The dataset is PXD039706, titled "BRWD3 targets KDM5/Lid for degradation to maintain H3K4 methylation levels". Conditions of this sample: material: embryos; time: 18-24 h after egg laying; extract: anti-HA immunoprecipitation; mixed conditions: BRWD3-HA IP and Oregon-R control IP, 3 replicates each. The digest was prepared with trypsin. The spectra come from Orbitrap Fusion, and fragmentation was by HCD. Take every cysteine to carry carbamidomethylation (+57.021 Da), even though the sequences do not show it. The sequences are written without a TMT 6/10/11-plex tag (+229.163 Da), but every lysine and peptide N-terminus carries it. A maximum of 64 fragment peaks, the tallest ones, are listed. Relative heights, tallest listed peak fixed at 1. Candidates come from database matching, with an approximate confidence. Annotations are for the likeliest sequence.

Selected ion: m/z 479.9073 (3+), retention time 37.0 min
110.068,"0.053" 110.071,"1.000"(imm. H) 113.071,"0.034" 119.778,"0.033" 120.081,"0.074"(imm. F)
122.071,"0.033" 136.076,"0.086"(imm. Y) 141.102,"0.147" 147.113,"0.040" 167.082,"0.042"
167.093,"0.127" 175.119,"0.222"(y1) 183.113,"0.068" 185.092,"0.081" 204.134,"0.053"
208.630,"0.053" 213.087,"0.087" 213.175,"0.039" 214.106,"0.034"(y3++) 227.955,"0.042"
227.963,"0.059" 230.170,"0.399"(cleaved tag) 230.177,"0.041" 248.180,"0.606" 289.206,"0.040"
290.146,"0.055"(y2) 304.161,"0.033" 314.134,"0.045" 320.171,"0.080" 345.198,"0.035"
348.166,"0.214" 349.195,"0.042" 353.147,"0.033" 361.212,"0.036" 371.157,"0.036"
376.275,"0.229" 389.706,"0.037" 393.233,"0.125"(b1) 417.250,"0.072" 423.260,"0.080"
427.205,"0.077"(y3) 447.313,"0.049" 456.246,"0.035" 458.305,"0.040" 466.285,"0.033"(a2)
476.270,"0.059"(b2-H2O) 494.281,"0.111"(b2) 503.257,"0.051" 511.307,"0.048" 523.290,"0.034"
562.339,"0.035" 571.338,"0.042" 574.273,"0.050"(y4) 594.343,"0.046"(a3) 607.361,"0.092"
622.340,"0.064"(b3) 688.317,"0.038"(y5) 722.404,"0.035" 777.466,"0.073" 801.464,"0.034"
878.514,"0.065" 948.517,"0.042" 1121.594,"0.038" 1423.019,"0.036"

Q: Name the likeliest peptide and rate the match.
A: YTQQNFHDR
Confidence: high, 99%

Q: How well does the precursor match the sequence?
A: The calculated value is m/z 479.9073, and the resulting error is +0.1 ppm.

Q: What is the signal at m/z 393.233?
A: The annotation at m/z 393.233 is b1, which stands for the first residue (Y), charge 1+.

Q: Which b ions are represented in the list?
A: b1, b2 and b3.